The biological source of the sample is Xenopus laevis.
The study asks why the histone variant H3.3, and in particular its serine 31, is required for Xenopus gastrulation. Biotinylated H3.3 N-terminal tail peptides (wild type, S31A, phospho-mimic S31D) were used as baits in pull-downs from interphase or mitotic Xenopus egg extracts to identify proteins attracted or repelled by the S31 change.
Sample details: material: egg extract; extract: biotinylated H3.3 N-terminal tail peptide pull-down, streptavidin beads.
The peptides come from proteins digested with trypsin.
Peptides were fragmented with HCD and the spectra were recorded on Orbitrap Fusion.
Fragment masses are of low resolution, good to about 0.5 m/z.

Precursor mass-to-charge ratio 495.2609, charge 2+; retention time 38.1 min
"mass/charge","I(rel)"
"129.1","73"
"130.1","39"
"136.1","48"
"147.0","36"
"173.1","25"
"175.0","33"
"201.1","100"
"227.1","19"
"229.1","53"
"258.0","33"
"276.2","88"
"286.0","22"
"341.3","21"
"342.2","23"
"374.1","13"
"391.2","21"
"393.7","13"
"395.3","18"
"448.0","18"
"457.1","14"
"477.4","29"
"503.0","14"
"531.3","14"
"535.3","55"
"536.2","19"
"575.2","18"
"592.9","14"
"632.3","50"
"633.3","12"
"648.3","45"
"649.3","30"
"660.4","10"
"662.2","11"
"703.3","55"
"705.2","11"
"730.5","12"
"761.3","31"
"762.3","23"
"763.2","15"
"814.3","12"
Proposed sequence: DLLISGDEK, 99%
Modified residues: none | Calculated mass: 988.5077 Da | Intensity explained: 48% | Cleavages seen: 7 of 8 | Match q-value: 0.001
Annotation: 147.0: y1, 276.2: y2, 391.2: y3, 448.0: y4, 535.3: y5, 648.3: y6, 761.3: y7, 229.1: b2, 342.2: b3, 129.1: y1-H2O, 374.1: y3-NH3, 201.1: a2, 536.2: y5 13C